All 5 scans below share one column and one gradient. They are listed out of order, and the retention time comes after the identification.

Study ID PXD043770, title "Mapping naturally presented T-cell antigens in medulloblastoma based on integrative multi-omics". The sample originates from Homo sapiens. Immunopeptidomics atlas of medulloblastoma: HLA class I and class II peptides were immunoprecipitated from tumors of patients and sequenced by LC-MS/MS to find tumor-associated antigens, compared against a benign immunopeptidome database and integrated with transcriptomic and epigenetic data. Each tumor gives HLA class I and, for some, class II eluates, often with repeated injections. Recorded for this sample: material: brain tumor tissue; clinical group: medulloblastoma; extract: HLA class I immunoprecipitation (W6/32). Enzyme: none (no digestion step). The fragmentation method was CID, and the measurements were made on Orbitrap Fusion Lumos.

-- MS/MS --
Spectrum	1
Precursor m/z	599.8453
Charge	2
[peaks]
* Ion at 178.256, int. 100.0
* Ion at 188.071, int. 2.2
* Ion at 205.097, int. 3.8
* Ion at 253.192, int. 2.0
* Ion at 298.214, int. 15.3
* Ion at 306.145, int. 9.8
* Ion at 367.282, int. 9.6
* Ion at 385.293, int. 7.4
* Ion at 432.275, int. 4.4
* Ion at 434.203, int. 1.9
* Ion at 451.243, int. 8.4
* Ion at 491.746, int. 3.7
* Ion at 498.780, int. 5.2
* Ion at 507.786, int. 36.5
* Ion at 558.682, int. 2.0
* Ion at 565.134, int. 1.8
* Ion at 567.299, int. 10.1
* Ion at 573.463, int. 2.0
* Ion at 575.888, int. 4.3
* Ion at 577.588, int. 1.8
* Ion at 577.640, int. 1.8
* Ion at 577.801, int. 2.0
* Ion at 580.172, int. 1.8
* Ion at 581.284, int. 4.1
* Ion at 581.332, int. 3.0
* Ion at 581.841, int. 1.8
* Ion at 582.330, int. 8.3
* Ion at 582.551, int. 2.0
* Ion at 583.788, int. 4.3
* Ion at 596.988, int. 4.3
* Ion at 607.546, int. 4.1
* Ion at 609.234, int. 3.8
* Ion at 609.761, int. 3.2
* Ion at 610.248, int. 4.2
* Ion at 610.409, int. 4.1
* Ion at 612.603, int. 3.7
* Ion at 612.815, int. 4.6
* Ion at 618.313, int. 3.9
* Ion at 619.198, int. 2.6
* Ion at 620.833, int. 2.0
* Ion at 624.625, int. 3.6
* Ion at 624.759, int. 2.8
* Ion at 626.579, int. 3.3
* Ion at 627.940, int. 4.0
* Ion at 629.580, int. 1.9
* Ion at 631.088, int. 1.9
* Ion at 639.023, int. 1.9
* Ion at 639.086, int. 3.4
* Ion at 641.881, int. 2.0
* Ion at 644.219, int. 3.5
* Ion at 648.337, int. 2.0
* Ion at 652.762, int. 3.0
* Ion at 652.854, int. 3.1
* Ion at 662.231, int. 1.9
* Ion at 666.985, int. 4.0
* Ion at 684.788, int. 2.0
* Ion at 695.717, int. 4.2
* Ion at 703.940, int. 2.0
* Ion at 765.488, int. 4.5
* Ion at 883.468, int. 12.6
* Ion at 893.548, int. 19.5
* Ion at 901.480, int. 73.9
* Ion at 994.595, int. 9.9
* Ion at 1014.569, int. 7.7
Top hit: AILPKELQTW
Confidence: 99%
What each peak is: 205.097 -> y1 +W | 306.145 -> y2 +T | 434.203 -> y3 +Q | 901.480 -> y7 | 451.243 -> y7++ | 1014.569 -> y8 +L | 507.786 -> y8++ | 298.214 -> b3 +AIL | 765.488 -> b7 | 893.548 -> b8 +Q | 994.595 -> b9 +T | 883.468 -> y7-H2O | 498.780 -> y8-H2O++
tR = 66.1 min

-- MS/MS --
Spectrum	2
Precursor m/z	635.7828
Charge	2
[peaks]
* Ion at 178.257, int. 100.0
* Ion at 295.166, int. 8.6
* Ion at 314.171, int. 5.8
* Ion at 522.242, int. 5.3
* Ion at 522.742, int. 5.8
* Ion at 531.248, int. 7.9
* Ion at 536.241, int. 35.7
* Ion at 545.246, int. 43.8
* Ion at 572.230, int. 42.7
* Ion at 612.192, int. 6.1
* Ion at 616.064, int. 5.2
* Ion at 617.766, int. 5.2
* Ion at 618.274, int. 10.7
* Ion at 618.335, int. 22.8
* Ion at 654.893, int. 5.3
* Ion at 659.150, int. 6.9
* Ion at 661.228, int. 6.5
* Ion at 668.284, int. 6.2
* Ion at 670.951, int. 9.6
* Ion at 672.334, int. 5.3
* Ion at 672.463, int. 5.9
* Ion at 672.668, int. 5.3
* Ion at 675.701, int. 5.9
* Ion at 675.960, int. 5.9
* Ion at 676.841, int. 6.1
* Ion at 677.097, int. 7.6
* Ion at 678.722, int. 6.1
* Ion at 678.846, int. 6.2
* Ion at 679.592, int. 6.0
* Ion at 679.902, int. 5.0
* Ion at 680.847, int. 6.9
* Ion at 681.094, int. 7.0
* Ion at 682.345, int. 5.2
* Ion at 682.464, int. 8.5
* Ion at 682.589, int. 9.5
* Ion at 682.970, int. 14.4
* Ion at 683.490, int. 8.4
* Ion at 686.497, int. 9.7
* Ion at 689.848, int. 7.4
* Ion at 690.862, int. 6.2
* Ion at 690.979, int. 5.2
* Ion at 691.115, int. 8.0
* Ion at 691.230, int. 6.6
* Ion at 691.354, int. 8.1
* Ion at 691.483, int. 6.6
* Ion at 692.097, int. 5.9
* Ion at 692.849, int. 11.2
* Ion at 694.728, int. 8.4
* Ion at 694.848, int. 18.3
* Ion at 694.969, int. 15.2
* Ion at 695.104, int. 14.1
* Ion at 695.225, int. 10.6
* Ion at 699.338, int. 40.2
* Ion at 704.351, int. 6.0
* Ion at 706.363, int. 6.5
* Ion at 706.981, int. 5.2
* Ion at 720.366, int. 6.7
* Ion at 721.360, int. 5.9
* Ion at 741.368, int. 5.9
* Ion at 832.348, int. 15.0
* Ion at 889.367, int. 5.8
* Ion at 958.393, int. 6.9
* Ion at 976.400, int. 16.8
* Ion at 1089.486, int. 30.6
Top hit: THWM[Oxidation]PYGSLY
Confidence: 98%
What each peak is: 295.166 -> y2 +LY | 699.338 -> y6 | 572.230 -> b4 | 832.348 -> b6 +PY | 889.367 -> b7 +G | 976.400 -> b8 +S | 1089.486 -> b9 +L | 545.246 -> b9++ | 958.393 -> b8-H2O | 536.241 -> b9-H2O++
tR = 56.7 min

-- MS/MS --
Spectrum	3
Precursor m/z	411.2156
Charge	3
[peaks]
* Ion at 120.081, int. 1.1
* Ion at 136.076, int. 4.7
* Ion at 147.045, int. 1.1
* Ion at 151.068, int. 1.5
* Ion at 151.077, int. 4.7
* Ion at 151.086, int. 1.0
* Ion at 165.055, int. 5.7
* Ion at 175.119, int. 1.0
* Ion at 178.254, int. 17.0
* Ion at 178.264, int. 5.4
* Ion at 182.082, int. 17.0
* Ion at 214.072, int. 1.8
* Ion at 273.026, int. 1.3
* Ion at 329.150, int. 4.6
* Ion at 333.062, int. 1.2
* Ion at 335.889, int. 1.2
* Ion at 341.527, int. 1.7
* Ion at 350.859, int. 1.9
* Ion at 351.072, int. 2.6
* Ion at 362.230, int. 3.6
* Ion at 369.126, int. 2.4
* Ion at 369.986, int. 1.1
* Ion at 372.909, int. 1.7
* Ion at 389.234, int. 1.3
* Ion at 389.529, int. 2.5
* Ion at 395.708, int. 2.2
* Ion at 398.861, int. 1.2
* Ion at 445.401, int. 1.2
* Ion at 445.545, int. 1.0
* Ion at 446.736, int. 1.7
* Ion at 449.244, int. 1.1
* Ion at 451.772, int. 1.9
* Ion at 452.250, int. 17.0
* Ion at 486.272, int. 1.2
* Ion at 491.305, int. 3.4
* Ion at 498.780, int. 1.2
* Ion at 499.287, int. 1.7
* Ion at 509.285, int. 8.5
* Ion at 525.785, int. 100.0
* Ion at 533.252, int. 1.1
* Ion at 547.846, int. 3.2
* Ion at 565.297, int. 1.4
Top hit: RHRDPQLFY
Confidence: 99%
What each peak is: 182.082 -> y1 +Y | 329.150 -> y2 +F | 565.297 -> b4 | 395.708 -> b6++ +PQ | 452.250 -> b7++ +L | 525.785 -> b8++ +F | 486.272 -> internal PQLF | 120.081 -> imm(F) | 136.076 -> imm(Y)
tR = 33.2 min

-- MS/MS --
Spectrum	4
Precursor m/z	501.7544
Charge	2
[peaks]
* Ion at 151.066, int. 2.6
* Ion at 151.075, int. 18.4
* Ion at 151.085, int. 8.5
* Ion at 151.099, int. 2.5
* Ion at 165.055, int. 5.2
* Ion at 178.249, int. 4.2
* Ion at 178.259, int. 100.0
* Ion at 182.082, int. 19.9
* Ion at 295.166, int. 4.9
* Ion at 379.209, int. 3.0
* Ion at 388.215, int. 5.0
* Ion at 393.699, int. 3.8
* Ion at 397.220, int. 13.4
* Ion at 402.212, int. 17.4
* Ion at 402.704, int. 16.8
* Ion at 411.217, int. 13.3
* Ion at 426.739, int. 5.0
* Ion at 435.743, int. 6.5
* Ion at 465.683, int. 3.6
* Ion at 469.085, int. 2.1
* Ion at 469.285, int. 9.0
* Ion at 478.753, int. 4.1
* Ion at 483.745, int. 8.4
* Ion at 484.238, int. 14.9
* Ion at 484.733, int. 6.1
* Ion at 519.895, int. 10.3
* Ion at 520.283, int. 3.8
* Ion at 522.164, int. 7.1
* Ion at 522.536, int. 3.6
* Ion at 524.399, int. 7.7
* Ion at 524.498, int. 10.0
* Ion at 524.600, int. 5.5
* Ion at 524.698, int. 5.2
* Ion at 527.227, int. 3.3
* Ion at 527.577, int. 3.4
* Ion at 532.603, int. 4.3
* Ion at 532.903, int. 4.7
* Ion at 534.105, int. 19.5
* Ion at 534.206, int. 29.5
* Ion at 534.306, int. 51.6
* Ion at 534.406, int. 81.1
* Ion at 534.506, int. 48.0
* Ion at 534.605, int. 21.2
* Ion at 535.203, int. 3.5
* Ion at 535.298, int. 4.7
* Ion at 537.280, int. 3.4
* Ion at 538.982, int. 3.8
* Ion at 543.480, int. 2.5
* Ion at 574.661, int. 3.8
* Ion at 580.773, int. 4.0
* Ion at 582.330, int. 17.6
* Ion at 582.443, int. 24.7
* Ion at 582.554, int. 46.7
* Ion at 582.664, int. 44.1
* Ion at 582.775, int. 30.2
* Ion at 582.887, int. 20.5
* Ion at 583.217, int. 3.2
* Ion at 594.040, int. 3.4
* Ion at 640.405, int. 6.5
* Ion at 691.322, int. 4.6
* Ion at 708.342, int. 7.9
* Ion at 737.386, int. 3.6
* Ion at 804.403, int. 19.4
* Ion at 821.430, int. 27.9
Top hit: QHIGTGNLY
Confidence: 99%
What each peak is: 182.082 -> y1 +Y | 295.166 -> y2 +L | 737.386 -> y7 | 379.209 -> b3 +QHI | 537.280 -> b5 +GT | 708.342 -> b7 +GN | 821.430 -> b8 +L | 411.217 -> b8++ | 691.322 -> b7-NH3 | 804.403 -> b8-NH3 | 402.212 -> b8-H2O++ | 402.704 -> b8-NH3++
tR = 36.5 min

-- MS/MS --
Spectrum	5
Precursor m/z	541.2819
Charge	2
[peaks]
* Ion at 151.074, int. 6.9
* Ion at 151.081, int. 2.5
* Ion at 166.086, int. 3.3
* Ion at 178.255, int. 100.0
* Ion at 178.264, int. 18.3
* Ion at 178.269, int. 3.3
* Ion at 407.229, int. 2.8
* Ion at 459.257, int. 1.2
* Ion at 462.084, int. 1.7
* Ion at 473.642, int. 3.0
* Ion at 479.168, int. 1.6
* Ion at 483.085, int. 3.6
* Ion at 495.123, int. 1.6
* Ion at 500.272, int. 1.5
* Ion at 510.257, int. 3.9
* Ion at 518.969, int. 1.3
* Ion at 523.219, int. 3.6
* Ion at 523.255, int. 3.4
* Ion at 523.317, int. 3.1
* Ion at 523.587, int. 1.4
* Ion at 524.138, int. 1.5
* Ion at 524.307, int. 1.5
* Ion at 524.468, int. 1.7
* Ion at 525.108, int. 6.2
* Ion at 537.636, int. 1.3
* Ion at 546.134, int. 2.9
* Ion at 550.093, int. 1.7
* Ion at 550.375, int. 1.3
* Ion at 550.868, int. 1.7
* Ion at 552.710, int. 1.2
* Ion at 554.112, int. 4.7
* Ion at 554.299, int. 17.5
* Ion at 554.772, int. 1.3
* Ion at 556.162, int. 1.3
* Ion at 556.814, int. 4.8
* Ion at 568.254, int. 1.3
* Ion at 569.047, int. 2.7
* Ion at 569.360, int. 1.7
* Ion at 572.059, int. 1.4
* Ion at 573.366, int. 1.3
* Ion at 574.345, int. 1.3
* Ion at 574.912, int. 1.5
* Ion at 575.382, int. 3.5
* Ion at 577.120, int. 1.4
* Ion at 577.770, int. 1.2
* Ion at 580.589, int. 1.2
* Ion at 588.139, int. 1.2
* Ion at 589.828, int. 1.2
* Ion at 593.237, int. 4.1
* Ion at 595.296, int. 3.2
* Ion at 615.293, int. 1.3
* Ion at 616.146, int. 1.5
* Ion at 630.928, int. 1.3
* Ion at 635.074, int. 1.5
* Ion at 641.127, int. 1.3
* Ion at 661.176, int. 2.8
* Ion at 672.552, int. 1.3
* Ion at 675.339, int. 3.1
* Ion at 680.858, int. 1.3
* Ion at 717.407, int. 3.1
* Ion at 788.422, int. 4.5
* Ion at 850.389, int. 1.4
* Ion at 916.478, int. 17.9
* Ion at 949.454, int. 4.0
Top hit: ELVGEFLQF
Confidence: 98%
What each peak is: 166.086 -> y1 +F | 407.229 -> y3 +LQ | 554.299 -> y4 +F | 675.339 -> b6 | 788.422 -> b7 +L | 916.478 -> b8 +Q | 510.257 -> b5-H2O
tR = 90.4 min